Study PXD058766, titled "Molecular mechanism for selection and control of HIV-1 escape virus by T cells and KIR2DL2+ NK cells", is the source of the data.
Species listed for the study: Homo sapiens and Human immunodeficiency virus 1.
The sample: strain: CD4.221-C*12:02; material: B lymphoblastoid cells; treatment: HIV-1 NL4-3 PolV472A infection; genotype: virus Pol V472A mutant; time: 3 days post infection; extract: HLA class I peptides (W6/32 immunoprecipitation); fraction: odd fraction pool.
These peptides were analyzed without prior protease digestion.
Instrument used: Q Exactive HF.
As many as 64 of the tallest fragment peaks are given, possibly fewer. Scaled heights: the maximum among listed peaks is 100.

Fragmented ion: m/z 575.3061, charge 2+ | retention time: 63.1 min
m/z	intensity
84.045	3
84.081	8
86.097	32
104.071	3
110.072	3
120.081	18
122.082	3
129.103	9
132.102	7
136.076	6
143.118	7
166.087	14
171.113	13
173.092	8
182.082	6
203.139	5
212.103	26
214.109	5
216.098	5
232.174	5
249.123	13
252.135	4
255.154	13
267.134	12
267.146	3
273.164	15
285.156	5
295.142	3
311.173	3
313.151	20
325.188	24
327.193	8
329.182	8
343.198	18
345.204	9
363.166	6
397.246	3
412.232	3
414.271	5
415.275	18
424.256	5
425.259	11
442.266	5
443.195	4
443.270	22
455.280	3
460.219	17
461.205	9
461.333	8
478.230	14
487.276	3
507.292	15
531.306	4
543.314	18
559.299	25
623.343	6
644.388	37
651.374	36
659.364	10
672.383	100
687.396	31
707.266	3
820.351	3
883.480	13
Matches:
1. RSPAFLPNTF (near certain, 99%)
Modifications: none
Chemical formula: C54H80N14O14
Error: -0.2 ppm
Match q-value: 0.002
From protein: Zinc finger protein 292 (ZNF292, O60281)
Protein's organism: Homo sapiens
Observed mass: 1148.598 Da
Ions assigned: 86.097 Imm-L/I; 120.081 Imm-F; 166.087 y1; 249.123 y2-H2O; 267.134 y2; 295.142 int. PNT-H2O; 313.151 int. PNT; 325.188 int. LPN; 363.166 y3-H2O; 412.232 b4; 460.219 y4-H2O; 461.205 y4-NH3; 478.230 y4; 531.306 a5; 559.299 b5; 644.388 a6; 672.383 b6; 883.480 b8